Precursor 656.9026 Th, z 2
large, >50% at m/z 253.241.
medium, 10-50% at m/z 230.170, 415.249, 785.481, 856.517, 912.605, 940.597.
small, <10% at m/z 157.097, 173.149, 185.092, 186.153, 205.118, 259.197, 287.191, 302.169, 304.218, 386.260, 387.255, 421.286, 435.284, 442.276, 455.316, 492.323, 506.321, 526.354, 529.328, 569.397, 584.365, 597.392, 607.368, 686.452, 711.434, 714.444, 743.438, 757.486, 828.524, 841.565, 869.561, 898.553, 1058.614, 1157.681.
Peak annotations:
- y2, 205.118
- y3, 302.169
- y7, 898.553
- b1, 287.191
- b2, 415.249
- b4, 869.561
- b4++, 435.284
- b5, 940.597
- b6++, 506.321
- a1, 259.197
- a2, 387.255
- a4, 841.565
- a5, 912.605
- int. PK[TMT6plex]A, 526.354
- int. PK[TMT6plex]AA, 597.392
- tag ion, 230.170
Best candidate: [TMT6plex]-GQPK[TMT6plex]AAPSV
Probability correct: 99%
Other possibilities: none close
Modifications: a TMT 6/10/11-plex tag on the N-terminus and a TMT 6/10/11-plex tag on K4 | Elemental formula: C53[13C]8H103N13[15N]2O16 | Precursor error: -0.7 ppm | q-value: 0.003 | Cleavage: one end was not made by the enzyme

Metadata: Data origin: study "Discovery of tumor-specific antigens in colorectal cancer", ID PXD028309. Organism of origin: Homo sapiens. Sample details: material: colon tissue (tumor and matched normal adjacent tissue); clinical group: colorectal cancer patient; extract: MHC class I immunoprecipitation (W6/32); tmt channels: normal adjacent tissue (126) and tumor (127N). The protein sample was treated with trypsin for digestion. These spectra were measured on Orbitrap Exploris 480.